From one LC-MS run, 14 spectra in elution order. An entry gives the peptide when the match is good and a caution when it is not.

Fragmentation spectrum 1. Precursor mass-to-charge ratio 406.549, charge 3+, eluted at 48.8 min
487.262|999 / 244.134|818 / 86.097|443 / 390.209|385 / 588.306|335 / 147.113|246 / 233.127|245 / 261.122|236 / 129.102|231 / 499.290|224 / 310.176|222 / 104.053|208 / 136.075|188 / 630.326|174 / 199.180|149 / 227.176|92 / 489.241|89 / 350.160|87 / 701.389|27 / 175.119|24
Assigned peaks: 487.262: y5 | 244.134: y5^2 | 86.097: immonium L/I | 390.209: y4 | 588.306: y6 | 499.290: b5 | 104.053: immonium M | 630.326: b6 | 175.119: y1
Best match: KGAIEMTPGASR
Confidence in the match: 90%

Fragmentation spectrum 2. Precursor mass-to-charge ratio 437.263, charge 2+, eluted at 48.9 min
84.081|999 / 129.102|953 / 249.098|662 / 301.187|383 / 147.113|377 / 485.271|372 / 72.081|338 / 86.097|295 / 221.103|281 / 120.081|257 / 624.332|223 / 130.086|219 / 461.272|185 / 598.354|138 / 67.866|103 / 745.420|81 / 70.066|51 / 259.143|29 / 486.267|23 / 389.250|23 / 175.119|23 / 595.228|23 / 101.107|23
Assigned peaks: 84.081: immonium K-NH3 | 129.102: y1-H2O | 301.187: y3 | 147.113: y1 | 485.271: y5 | 86.097: immonium L/I | 120.081: immonium F | 130.086: y1-NH3 | 598.354: y6 | 745.420: y7 | 70.066: immonium P | 259.143: b2-NH3 | 389.250: b3 | 101.107: a1
Best match: KFIPSPGK
Confidence in the match: 99%

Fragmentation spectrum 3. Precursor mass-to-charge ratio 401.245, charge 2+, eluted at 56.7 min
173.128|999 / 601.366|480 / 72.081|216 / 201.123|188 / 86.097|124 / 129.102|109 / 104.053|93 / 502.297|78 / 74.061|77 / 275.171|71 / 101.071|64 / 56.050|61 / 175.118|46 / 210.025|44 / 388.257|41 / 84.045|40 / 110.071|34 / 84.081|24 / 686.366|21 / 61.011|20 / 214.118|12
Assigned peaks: 173.128: a2 | 601.366: y6 | 72.081: immonium V | 201.123: b2 | 86.097: immonium L/I | 129.102: y1-H2O | 502.297: y5 | 74.061: a1 | 275.171: y3 | 388.257: y4 | 84.081: immonium K-NH3 | 214.118: internal VN
Best match: TVVNIGAK
Confidence in the match: 99%

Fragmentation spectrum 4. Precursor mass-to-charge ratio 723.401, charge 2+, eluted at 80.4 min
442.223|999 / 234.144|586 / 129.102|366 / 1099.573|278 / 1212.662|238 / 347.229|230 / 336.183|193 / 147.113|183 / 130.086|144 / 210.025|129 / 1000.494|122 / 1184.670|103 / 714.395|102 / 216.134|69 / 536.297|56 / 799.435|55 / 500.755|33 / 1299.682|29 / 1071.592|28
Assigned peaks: 234.144: y2 | 129.102: y1-H2O | 1099.573: b11 | 1212.662: b12 | 347.229: y3 | 147.113: y1 | 130.086: y1-NH3 | 1000.494: b10 | 714.395: prec-H2O^2 | 216.134: y2-H2O | 799.435: b7 | 500.755: b10^2 | 1299.682: b13
Best match: IGRTEIEGSGVLSK
Confidence in the match: 90%

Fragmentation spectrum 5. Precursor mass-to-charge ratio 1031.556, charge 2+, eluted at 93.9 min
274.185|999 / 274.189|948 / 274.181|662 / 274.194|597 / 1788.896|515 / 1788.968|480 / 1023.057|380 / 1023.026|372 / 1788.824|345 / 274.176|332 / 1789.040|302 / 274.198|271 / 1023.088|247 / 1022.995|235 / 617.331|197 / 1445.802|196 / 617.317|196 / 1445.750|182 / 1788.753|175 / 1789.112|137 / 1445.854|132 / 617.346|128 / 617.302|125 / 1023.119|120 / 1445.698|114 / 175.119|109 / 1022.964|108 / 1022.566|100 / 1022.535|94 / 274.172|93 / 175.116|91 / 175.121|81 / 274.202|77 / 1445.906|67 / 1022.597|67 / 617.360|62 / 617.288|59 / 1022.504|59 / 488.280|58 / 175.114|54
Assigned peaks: 274.189: y2 | 1788.896: b16 | 1023.057: prec-NH3^2 | 617.331: y5 | 1445.802: b13 | 175.119: y1 | 1022.535: prec-H2O^2 | 488.280: y4
Best match: RIKHPSEIVNVGDEVDVR
Confidence in the match: 60%

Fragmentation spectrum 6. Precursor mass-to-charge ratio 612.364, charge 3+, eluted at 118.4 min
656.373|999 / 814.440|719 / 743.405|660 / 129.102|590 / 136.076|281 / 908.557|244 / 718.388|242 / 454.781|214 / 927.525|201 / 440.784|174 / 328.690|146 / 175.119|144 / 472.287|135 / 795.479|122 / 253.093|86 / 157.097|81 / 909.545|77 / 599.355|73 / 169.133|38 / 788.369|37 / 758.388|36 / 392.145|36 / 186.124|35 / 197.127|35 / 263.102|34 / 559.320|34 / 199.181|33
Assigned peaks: 656.373: y6 | 814.440: y8 | 743.405: y7 | 908.557: b9 | 454.781: b9^2 | 927.525: y9 | 328.690: y6^2 | 175.119: y1 | 472.287: y4 | 795.479: b8 | 599.355: b6 | 169.133: internal PV-CO | 186.124: b2 | 197.127: internal PV | 559.320: y5
Best match: GKDGKLPVIIASPSPISR
Confidence in the match: 99%

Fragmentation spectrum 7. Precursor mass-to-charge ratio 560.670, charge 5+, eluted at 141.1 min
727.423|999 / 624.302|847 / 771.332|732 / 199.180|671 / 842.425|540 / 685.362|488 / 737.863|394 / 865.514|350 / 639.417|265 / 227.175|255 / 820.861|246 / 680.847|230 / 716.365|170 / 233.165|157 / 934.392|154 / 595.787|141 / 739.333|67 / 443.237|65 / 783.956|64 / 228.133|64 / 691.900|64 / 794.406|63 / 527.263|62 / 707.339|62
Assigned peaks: 624.302: y12^2 | 771.332: b7 | 842.425: y8 | 737.863: y14^2 | 680.847: y13^2 | 934.392: b8 | 595.787: y11^2 | 228.133: internal LN | 794.406: y15^2 | 527.263: b5
Best match: RQGANEDYMFLNLGPNHPSAHGAFR
Confidence in the match: 90%

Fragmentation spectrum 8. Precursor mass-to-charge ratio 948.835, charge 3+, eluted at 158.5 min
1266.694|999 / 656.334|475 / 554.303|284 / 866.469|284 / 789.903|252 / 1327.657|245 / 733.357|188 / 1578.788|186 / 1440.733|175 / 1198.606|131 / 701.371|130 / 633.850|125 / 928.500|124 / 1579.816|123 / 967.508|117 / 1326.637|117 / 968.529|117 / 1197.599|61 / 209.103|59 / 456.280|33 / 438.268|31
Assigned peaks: 1266.694: y11 | 554.303: y5 | 789.903: b14^2 | 733.357: b13^2 | 1578.788: b14 | 701.371: y6 | 633.850: y11^2 | 928.500: b8 | 209.103: b2
Best match: HAVLHNQKDASTYIPLQNLFPGQPR
Confidence in the match: 90%

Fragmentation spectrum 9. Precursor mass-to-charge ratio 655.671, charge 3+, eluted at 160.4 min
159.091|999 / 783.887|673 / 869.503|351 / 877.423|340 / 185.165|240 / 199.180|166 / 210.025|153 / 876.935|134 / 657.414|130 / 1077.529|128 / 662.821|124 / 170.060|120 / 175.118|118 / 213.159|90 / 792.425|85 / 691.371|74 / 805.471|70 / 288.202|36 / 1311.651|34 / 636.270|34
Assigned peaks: 159.091: immonium W | 783.887: y15^2 | 877.423: y8 | 185.165: a2 | 876.935: y16^2 | 1077.529: y10 | 175.118: y1 | 213.159: b2 | 1311.651: y12 | 636.270: y5
Best match: VLWPSAPHSLGALC(+57.02)ATER
Confidence in the match: 90%

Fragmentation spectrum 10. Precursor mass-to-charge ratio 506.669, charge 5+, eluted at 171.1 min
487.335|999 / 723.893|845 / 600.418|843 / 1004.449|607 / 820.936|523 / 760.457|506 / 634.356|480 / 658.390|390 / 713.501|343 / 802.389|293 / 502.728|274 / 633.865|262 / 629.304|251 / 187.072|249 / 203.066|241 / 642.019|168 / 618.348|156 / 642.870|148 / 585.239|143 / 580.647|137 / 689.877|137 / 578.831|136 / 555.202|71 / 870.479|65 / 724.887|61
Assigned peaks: 487.335: y4 | 600.418: y5 | 1004.449: b9 | 634.356: y11-NH3^2 | 713.501: y6 | 502.728: b9^2 | 633.865: y11-H2O^2 | 203.066: b2 | 642.870: y11^2 | 578.831: y10^2
Best match: SDLKTESQDLQQEENALIALRK
Confidence in the match: 90%

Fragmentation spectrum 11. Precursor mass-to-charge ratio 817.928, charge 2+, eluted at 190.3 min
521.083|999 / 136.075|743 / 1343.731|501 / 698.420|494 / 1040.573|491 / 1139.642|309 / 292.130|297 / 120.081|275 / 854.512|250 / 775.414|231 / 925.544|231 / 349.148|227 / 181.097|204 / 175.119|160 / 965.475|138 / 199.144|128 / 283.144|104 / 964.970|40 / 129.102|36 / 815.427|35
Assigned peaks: 136.075: immonium Y | 1343.731: y13 | 698.420: y6 | 1040.573: y10 | 1139.642: y11 | 292.130: b2 | 120.081: immonium F | 854.512: y8 | 925.544: y9 | 349.148: b3 | 175.119: y1
Best match: YQGFVDAGVPELLAR
Confidence in the match: 99%

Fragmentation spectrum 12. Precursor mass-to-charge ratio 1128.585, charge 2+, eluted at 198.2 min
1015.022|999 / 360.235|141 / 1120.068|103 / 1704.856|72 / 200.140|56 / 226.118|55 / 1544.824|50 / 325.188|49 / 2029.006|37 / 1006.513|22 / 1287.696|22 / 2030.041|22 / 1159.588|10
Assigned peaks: 1015.022: y18^2 | 360.235: y3 | 1120.068: prec-NH3^2 | 1704.856: y15 | 200.140: a2 | 226.118: internal PQ | 1544.824: y14 | 325.188: b3 | 1006.513: y18-NH3^2 | 1287.696: y11 | 1159.588: y10
Best match: NIPQVC(+57.02)GSLKEALEELDKGR
Confidence in the match: 90%

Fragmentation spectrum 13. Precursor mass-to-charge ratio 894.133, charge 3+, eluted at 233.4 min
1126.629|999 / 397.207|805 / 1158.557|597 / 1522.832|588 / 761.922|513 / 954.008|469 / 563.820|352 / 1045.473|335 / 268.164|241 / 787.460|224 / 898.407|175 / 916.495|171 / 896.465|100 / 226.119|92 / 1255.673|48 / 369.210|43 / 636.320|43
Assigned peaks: 1126.629: y10 | 397.207: internal PGLE | 1158.557: b11 | 1522.832: y14 | 761.922: y14^2 | 563.820: y10^2 | 1045.473: b10 | 268.164: internal IPG | 787.460: y7 | 898.407: b9 | 916.495: y8 | 226.119: internal PQ | 1255.673: y11
Best match: FDPQGPAGQFIPGLEPLEGEIVIEK
Confidence in the match: 90%

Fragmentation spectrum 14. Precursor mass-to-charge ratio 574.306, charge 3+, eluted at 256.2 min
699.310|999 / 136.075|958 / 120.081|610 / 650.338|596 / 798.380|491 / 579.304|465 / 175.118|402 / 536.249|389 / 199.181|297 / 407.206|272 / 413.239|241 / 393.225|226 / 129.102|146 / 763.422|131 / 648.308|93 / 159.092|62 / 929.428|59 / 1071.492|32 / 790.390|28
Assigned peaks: 136.075: immonium Y | 120.081: immonium F | 650.338: y5 | 579.304: y4 | 175.118: y1 | 199.181: a2 | 413.239: b4 | 393.225: y3 | 763.422: y6 | 159.092: immonium W
Best match: IIADLPGDYLAWFAR
Confidence in the match: 30%
Other contenders: LIADLPGDYLAWFAR [30%]; ILADLPGDYLAWFAR [30%]
I/L variants: identical fragment masses.

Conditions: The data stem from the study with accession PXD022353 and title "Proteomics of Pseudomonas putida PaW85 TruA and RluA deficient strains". Biological source: Pseudomonas putida KT2440. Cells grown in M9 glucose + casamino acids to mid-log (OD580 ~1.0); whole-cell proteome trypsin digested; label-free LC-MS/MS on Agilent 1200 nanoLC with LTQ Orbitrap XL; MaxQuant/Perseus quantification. Experimental condition: strain: PaW85 (KT2440 isogenic); material: whole cells; genotype: wild type; medium: M9 glucose + casamino acids; time: mid-log phase. Peptides were generated by digestion with trypsin. Instrument = LTQ Orbitrap XL.